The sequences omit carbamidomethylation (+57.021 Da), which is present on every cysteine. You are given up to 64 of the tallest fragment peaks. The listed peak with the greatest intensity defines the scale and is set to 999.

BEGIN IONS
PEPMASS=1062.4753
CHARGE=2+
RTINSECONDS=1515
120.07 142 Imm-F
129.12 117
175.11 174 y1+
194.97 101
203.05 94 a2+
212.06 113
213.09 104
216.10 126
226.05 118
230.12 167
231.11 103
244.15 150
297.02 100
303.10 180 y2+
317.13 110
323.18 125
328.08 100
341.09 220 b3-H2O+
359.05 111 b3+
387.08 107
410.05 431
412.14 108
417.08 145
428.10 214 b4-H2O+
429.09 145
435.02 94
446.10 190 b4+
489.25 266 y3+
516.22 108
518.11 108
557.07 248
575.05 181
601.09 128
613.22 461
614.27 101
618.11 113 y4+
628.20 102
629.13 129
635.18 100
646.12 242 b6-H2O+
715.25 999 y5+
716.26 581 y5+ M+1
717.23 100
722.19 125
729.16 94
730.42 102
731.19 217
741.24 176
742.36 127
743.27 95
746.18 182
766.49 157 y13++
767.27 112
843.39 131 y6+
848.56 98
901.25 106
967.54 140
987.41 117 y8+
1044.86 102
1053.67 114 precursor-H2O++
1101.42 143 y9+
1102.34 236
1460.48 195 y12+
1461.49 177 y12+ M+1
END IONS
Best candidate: ETQSFAPFDNSGQPEWQR
Confidence in the match: very strong
Monoisotopic mass: 2122.9344 Da; Error: +0.8 ppm; Explained intensity: 42%; Backbone bonds with an ion: 12 of 17; Taxon: Drosophila melanogaster; Neutral mass: 2122.936 Da; Residues whose order the peaks leave open: E1-Q3, P7-D9, S11-G12

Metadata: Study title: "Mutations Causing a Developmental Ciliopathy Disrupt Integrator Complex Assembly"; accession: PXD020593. The study's record names Drosophila melanogaster and Homo sapiens. Digest: trypsin. The mass spectrometer used for acquisition was Orbitrap Fusion. Fragment m/z values are accurate only to about 0.5.